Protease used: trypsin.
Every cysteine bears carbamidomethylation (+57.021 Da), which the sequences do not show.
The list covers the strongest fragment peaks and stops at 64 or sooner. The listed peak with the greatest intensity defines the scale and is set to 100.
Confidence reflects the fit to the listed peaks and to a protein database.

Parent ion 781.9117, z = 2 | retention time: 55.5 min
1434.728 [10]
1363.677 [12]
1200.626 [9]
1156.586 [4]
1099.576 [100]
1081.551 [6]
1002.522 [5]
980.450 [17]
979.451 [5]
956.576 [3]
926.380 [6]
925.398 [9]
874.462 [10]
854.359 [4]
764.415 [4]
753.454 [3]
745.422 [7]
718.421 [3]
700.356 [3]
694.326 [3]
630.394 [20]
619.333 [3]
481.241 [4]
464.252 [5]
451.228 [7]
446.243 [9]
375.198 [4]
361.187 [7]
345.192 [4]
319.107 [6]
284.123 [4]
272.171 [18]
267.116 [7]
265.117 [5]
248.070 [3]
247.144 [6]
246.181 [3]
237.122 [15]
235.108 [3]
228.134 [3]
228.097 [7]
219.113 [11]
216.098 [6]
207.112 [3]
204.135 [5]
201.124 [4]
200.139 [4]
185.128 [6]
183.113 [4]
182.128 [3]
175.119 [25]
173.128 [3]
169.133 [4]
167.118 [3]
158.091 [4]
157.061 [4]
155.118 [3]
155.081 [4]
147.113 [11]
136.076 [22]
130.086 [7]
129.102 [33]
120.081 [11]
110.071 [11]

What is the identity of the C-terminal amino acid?
Arginine [R].

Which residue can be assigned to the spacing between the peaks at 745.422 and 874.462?
The separation is 129.040, consistent with glutamate (E) at residue mass 129.043.

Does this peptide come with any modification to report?
Yep: deamidation on N8.

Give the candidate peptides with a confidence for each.
KAYTPQEN[Deamidated]ALATVR (prob. 99%)

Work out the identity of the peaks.
y10 1099.576, y1 175.119, imm. Y 136.076, y6 630.394, internal-YT-CO 237.122, y12 1363.677, y8 874.462, y13 1434.728, y11 1200.626, b4-H2O 446.243, y7 745.422, internal-AL 185.128, y10-H2O 1081.551, b4 464.252, y9 1002.522, internal-YT 265.117, b3-H2O 345.192, b2 200.139, internal-TV 201.124, b2-NH3 183.113, y1-NH3 158.091, b2-H2O 182.128, internal-AY-CO 207.112, internal-AY 235.108, internal-TV-CO 173.128

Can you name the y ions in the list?
y1, y6, y7, y8, y9, y10, y11, y12 and y13.

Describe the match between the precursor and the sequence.
The expected m/z is 781.9123, making the error -0.8 ppm.